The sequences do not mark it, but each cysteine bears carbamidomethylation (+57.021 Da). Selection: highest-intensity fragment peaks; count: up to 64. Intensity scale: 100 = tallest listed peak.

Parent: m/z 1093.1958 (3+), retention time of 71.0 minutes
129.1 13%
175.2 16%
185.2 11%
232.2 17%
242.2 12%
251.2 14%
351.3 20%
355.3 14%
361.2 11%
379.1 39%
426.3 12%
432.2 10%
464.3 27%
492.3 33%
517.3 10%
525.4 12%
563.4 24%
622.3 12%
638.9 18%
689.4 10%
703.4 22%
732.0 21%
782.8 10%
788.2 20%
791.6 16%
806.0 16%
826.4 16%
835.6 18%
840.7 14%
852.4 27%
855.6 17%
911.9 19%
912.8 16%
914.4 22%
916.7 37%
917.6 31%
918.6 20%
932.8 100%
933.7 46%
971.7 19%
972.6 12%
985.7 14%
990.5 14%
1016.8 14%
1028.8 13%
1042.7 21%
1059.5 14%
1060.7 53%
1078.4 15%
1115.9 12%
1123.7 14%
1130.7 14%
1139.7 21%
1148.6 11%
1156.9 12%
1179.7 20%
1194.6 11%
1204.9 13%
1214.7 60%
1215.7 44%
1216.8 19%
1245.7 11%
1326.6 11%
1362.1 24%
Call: LGAHLASGTTVMHEGFVNFNAGTLGTSM[+15.9949]VEGR
Conf.: 99%
Molecular formula: C140H221N41O46S2 | Calculated mass: 3276.5656 Da | Error: -0.0 ppm | Share of listed intensity explained: 31% | Cleavages seen: 16 of 31 | Neutral mass: 3276.566 Da | Residues the ladder does not order: L1-A3, S7-M12, F16-N18, A21-T23, G25-V29
Ions assigned:
175.2 y1
232.2 y2
242.2 b3
361.2 y3
379.1 b4
464.3 a5
492.3 b5
563.4 b6
622.3 a7
638.9 b13++
689.4 b8-H2O
703.4 b14++
732.0 b15++
852.4 y8
911.9 b18++
985.7 b19++
990.5 b11-H2O
1042.7 b20++
1139.7 b12
1156.9 b23++
1194.6 y12

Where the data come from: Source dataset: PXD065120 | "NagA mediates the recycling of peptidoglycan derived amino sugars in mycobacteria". The material is from Mycolicibacterium smegmatis. Recorded for this sample: material: whole cells; medium: Middlebrook 7H9; time: mid-exponential phase (OD600 0.8); genotype: wild type. Protease used: trypsin. The spectra were recorded on Orbitrap Fusion. Low-resolution MS/MS; allow 0.5 m/z on fragment masses.